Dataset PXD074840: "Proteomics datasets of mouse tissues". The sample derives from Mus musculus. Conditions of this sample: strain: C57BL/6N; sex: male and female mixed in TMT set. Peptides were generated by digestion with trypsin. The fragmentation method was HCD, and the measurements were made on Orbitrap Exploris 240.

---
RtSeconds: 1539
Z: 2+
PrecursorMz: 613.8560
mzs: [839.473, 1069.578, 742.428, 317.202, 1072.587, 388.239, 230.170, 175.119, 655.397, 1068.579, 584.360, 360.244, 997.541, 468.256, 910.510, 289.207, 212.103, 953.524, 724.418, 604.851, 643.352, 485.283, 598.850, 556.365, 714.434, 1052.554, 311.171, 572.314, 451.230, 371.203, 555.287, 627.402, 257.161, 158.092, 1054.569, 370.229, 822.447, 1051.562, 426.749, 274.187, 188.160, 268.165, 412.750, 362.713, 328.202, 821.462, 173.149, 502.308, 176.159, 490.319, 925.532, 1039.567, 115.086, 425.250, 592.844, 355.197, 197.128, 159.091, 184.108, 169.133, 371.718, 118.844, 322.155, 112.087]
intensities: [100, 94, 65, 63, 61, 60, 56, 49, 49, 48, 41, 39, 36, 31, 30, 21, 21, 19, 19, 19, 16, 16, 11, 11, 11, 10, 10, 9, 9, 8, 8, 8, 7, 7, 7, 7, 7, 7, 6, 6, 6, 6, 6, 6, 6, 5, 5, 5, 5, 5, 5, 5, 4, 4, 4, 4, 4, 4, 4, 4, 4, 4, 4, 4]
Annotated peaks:
y1 175.119
y2 274.187
y5 572.314
y6 643.352
y9 910.510
b1 317.202
b2 388.239
b4 584.360
b5 655.397
b6 742.428
b8 953.524
y1-NH3 158.092
y2-NH3 257.161
y3-NH3 371.203
y4-NH3 468.256
y5-NH3 555.287
y8-NH3 822.447
b2-H2O 370.229
b6-H2O 724.418
a1 289.207
a2 360.244
a4 556.365
a5 627.402
a6 714.434
a8 925.532
precursor-H2O(2+) 604.851
internal PV-CO 169.133
internal PN-CO 184.108
internal PV 197.128
internal PN 212.103
internal APV 268.165
internal PNV 311.171
internal PVAS 355.197
imm. R-NH3 112.087
whole tag 230.170
Suggested sequence: [TMT6plex]-SAPVASPNVR [0.99]
Mods: a TMT 6/10/11-plex tag on the N-terminus; Chemical formula: C50[13C]4H92N15[15N]O16; Precursor mass error: -0.6 ppm; Share of listed intensity explained: 60%; Bond coverage: 7 of 9; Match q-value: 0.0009; Precursor neutral mass: 1225.697 Da; Residues whose order the peaks leave open: P3-V4, P7-N8